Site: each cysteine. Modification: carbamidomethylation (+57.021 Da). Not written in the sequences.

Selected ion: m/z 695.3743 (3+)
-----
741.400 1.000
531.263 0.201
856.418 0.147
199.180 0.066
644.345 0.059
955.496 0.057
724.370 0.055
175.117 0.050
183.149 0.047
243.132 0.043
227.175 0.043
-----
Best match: LLEAQVASGFLVDPLNNQR (90%)
Mods: none; Chemical formula: C92H150N26O29; Intensity explained: 89%; Bond coverage: 6 of 18; From protein: Epiplakin (EPPK1, P58107); Protein positions: 1279-1297; Protein's organism: Homo sapiens; Neutral mass: 2083.101 Da
Labelled peaks:
741.40  y(6)
531.26  y(4)
199.18  a(2)
644.35  y(5)
955.50  y(8)
724.37  y(6)-NH3
175.12  y(1)
243.13  int. LE
227.18  b(2)

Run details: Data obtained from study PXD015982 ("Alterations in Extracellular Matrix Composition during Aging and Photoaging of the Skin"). Sample origin: Homo sapiens. Conditions of this sample: material: skin, inner arm (sun-protected). Proteins were digested with trypsin. Mass spectrometer used: LTQ Orbitrap Velos.